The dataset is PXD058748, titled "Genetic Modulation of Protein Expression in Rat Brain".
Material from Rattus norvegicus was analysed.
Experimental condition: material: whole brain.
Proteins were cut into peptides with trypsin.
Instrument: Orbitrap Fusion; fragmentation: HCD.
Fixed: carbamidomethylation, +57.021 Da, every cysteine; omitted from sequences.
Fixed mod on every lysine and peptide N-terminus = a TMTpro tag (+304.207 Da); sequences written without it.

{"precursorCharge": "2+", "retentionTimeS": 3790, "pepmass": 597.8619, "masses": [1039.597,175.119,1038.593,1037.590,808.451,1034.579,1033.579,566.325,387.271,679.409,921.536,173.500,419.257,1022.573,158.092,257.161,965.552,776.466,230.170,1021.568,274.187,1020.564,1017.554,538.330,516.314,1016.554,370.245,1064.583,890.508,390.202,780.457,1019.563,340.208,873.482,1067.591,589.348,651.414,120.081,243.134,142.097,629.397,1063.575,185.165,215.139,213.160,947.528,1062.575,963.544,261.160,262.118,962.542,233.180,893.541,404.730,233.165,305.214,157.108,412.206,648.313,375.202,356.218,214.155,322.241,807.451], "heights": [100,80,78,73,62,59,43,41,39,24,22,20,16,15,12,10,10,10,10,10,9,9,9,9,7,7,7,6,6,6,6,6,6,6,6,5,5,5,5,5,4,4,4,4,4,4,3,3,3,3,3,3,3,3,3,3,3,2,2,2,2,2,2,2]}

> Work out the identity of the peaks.
immonium F = 120.081, y1-H2O+ = 157.108, y1-NH3+ = 158.092, y1+ = 175.119, y2-NH3+ = 257.161, y2+ = 274.187, tag ion = 305.214, internal IEL = 356.218, y3-NH3+ = 370.245, y3+ = 387.271, internal FIE = 390.202, b1+ = 419.257, y4+ = 516.314, a2+ = 538.330, b2+ = 566.325, p-NH3++ = 589.348, y5+ = 629.397, a3+ = 651.414, b3+ = 679.409, y6+ = 776.466, a4+ = 780.457, b4+ = 808.451, a5+ = 893.541, b5+ = 921.536

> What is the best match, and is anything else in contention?
- NFIELVR (prob. 99%)

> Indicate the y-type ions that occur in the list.
y1, y2, y3, y4, y5 and y6.

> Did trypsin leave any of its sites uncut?
Missed sites: 0.

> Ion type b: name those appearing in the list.
b1, b2, b3, b4 and b5.